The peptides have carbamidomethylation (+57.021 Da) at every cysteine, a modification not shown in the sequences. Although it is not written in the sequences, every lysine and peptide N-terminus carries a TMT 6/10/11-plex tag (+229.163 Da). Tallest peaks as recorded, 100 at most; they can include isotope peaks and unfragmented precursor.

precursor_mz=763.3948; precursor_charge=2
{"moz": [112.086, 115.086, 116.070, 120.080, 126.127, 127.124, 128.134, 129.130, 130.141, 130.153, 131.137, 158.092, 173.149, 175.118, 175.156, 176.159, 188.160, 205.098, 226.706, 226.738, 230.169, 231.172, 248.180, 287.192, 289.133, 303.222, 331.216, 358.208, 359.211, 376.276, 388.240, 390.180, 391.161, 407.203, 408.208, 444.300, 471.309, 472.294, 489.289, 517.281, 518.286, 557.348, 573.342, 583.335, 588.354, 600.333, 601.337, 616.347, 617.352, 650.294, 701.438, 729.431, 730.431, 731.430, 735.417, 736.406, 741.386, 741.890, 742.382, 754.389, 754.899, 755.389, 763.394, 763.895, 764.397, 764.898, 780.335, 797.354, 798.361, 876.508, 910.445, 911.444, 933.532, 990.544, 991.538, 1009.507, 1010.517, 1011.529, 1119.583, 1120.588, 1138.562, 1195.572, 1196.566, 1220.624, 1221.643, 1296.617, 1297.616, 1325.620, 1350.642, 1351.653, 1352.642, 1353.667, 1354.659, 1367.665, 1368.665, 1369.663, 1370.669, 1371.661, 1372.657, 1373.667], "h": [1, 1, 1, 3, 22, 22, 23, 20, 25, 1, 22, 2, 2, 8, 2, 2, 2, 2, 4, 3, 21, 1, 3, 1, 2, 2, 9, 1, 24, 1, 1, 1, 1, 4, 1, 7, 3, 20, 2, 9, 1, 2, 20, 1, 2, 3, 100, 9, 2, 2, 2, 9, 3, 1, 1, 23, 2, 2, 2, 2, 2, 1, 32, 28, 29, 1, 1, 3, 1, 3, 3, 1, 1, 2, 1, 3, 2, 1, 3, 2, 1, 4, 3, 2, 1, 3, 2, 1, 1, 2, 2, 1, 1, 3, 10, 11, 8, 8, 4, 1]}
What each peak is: 175.118 is y1 +R, 407.203 is y3 +TM, 650.294 is y6 +GGE, 797.354 is y7 +F, 910.445 is y8 +I, 1009.507 is y9 +V, 1138.562 is y10 +E, 1195.572 is y11 +G, 331.216 is b1 +T, 388.240 is b2 +G, 517.281 is b3 +E, 616.347 is b4 +V, 729.431 is b5 +I, 876.508 is b6 +F, 933.532 is b7 +G, 990.544 is b8 +G, 1119.583 is b9 +E, 1220.624 is b10 +T, 1351.653 is b11 +M, 158.092 is y1-17, 289.133 is y2-17, 390.180 is y3-17, 780.335 is y7-17, 303.222 is a1, 489.289 is a3, 588.354 is a4, 701.438 is a5, 754.389 is p-18^2, 763.394 is p^2, 391.161 is int FGGE, 112.086 is immonium R-17, 120.080 is immonium F, 230.169 is cleaved tag, 126.127 is tag reporter, 127.124 is tag reporter, 128.134 is tag reporter, 129.130 is tag reporter, 130.141 is tag reporter, 131.137 is tag reporter, 231.172 is cleaved tag 13C, 408.208 is y3 13C, 518.286 is b3 13C, 617.352 is b4 13C, 730.431 is b5 13C, 731.430 is b5 13C2, 754.899 is p-18^2 13C, 755.389 is p-18^2 13C2, 763.895 is p^2 13C, 764.397 is p^2 13C2, 764.898 is p^2 13C3, 798.361 is y7 13C, 911.444 is y8 13C, 991.538 is b8 13C, 1010.517 is y9 13C, 1011.529 is y9 13C2, 1120.588 is b9 13C, 1196.566 is y11 13C, 1221.643 is b10 13C, 1352.642 is b11 13C, 1353.667 is b11 13C2, 1354.659 is b11 13C3
Suggested sequence: TGEVIFGGETMR [99%]
Modified residues: only the fixed ones
Elemental formula: C63[13C]4H109N16[15N]O21S
Theoretical neutral mass: 1524.7809 Da
Mass error: -3.8 ppm
Bond coverage: 11 of 11
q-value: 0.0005
Residues whose order the peaks leave open: none

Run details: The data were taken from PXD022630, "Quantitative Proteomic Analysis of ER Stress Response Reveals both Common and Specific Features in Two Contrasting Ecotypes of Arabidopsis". Organism of origin: Arabidopsis thaliana. Digestion of the proteins employed trypsin. MS2 spectra: HCD, acquired on Q Exactive.